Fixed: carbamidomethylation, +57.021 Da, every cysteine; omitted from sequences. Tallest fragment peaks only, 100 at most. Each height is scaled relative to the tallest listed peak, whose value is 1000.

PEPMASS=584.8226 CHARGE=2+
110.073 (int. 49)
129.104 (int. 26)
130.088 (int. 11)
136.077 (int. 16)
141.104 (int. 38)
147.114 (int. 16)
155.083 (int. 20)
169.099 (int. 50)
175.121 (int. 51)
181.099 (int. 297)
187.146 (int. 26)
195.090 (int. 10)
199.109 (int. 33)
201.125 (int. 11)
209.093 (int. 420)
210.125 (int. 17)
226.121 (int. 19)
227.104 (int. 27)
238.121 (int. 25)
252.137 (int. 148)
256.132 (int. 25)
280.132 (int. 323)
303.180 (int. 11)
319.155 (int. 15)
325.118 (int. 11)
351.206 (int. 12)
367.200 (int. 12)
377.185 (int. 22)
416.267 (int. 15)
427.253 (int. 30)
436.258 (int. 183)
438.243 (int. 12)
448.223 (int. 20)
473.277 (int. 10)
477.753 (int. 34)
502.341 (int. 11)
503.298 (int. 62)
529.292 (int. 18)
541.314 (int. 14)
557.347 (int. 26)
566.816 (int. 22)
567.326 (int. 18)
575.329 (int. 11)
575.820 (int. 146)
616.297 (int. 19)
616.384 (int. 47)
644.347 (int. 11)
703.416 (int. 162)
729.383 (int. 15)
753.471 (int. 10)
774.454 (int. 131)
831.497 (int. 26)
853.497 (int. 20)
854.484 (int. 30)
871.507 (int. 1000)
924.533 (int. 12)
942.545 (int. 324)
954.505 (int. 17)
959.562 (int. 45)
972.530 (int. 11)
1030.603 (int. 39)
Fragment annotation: {"871.507": "y8", "209.093": "b2-H2O", "942.545": "y9", "280.132": "b3-H2O", "436.258": "y8²⁺", "703.416": "y6", "575.820": "precursor-H2O²⁺", "774.454": "y7", "503.298": "y4", "175.121": "y1", "169.099": "internal PA", "616.384": "y5", "141.104": "internal PA-CO", "199.109": "a2", "427.253": "y8-H2O²⁺", "854.484": "y8-NH3", "227.104": "b2", "256.132": "internal PAS", "238.121": "internal PAS-H2O", "377.185": "b4-H2O", "853.497": "y8-H2O", "448.223": "b5-H2O", "416.267": "y3", "924.533": "y9-H2O", "303.180": "y2", "201.125": "internal SL"}
Peptide candidates:
- [+42.0106]-SPAPASLSLQR (99%)
Mods: acetylation on the N-terminus
Molecular formula: C50H85N15O17
Calculated monoisotopic mass: 1167.6248 Da
Explained intensity: 75%
Protein's organism: Homo sapiens

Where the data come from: The biological material was derived from Homo sapiens. Proteins were cut into peptides with trypsin. Acquired with HCD fragmentation.